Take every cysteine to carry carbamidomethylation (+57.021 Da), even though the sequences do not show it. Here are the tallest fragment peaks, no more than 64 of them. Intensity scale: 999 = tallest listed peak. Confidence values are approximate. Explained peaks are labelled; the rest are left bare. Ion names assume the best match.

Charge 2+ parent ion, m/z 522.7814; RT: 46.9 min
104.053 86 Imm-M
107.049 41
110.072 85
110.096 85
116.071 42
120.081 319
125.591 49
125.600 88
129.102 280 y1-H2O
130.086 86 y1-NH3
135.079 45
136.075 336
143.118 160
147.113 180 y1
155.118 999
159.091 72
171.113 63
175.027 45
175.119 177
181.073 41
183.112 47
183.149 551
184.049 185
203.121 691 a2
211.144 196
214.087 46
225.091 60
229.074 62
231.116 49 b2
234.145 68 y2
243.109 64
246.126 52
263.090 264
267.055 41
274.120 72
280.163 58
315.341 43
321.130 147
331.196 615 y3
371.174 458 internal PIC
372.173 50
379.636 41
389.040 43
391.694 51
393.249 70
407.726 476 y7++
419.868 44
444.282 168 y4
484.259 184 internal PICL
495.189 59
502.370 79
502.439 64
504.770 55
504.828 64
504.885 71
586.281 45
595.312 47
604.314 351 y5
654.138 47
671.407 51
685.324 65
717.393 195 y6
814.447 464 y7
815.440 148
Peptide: VMPICLPSK, probability 0.99
Mods: only the fixed ones | Mass error: -2.4 ppm | Intensity explained: 44% | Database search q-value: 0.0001 | Observed mass: 1043.548 Da | Order taken from the database: V1-M2

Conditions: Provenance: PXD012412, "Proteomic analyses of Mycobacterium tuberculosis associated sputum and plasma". The study's record names Mycobacterium tuberculosis and Homo sapiens. Proteolysis: trypsin. MS instrument: Q Exactive | fragmentation: HCD.